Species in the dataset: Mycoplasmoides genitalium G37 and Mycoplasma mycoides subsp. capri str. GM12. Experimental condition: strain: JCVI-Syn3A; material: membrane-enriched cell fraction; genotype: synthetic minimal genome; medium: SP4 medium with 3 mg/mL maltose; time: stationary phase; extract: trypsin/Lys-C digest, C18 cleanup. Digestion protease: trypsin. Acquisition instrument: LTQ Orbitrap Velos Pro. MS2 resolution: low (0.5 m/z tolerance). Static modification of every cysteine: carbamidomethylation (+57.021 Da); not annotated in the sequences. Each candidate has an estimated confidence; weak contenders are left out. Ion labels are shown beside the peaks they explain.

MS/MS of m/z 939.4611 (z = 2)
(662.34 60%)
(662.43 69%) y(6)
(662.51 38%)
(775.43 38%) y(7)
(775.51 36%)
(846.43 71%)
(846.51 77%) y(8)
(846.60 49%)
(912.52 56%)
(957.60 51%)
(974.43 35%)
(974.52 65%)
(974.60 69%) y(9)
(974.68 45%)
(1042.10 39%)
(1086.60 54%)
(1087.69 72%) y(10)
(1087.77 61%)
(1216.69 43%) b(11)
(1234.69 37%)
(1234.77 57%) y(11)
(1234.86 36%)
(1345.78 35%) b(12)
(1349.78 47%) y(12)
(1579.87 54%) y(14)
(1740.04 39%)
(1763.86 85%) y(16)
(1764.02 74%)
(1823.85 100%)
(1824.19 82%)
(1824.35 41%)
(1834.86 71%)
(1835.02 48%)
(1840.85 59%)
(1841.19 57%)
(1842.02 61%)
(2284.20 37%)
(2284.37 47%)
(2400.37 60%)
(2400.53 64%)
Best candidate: NPSTEDFLQAIETVDAK, confident
PTMs: none
Monoisotopic mass: 1876.9054 Da
Error: +1.2 ppm
Neutral mass: 1876.908 Da
Order not fixed by the main ion series: P2-S3, T4-E5, T13-K17